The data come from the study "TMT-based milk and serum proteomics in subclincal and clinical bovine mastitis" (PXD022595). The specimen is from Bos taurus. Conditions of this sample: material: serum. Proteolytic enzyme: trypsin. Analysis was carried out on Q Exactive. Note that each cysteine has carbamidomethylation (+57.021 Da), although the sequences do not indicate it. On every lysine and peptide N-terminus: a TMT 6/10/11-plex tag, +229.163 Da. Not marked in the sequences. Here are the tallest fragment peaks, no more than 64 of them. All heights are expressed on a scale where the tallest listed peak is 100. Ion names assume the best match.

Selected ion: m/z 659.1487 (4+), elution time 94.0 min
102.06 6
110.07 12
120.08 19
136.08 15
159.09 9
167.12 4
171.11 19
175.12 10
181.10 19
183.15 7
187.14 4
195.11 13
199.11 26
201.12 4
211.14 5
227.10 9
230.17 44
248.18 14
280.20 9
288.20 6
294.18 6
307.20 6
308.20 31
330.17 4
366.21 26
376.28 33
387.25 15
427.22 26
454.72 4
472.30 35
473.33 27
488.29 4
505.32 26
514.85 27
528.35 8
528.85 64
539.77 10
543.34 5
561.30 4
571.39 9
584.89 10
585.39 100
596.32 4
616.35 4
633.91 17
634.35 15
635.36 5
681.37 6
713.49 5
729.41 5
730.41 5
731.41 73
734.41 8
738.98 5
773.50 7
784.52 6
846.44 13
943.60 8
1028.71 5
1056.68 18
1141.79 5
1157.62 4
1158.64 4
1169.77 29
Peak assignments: 102.06 = immonium E, 167.12 = internal PP-CO, 171.11 = internal IG, 181.10 = internal PT-H2O, 183.15 = internal LP-CO, 195.11 = internal PP, 199.11 = internal PT, 211.14 = internal LP, 227.10 = internal PE, 230.17 = cleaved tag, 308.20 = internal LPP, 330.17 = internal TLD, 366.21 = y(4)^2, 376.28 = y(1), 387.25 = b(3)^2, 427.22 = internal PTLD, 472.30 = b(5)^2, 488.29 = y(2)-NH3, 505.32 = y(2), 528.85 = b(6)^2, 585.39 = b(7)^2, 616.35 = y(3)-H2O, 633.91 = b(8)^2, 731.41 = y(4), 738.98 = b(10)^2, 773.50 = b(3), 846.44 = y(5), 943.60 = b(5), 1056.68 = b(6), 1157.62 = y(8), 1169.77 = b(7)
Best match: KADIGLLPPLPTLDPEEK 0.99
Elemental formula: C113[13C]12H208N23[15N]3O34; Share of listed intensity explained: 71%; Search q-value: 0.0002